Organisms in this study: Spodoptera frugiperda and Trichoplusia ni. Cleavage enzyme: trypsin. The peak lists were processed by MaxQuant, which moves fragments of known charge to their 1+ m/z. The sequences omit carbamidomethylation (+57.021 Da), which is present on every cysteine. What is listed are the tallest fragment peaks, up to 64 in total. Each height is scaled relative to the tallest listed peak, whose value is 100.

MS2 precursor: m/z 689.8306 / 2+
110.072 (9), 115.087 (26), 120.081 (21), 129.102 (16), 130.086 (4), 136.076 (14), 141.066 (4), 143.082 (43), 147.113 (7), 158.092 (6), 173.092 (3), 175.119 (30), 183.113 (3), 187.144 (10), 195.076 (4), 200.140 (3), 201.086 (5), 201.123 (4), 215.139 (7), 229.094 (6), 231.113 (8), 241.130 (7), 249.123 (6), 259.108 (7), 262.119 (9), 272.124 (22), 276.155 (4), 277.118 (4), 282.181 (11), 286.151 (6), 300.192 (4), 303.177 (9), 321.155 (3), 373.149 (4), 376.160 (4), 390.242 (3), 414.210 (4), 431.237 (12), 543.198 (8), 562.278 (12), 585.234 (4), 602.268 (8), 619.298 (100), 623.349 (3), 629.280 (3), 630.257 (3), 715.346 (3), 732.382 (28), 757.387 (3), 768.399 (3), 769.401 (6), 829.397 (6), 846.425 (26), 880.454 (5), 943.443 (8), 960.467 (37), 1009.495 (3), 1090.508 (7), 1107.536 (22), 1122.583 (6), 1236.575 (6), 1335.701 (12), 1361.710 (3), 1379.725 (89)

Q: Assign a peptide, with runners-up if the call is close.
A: AAEFNNIGMQQR (confidence 0.99)

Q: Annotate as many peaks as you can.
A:
115.087 a2
120.081 imm. F
143.082 b2
158.092 y1-17
173.092 int. AE-28
175.119 y1
201.086 int. AE
229.094 int. NN
249.123 int. EF-28
259.108 int. EF-18
262.119 int. FN
272.124 b3
277.118 int. EF
286.151 y2-17
303.177 y2
376.160 int. FNN
414.210 y3-17
431.237 y3
562.278 y4
602.268 y5-17
619.298 y5
630.257 b6-17
732.382 y6
829.397 y7-17
846.425 y7
943.443 y8-17
960.467 y8
1090.508 y9-17
1107.536 y9
1236.575 y10

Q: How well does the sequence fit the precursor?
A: Against the calculated m/z of 689.8302, the error is +0.5 ppm.

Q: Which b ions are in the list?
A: b2 and b3.

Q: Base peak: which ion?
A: The annotation at m/z 619.298 is y5, which stands for the last 5 residues (GMQQR), charge 1+.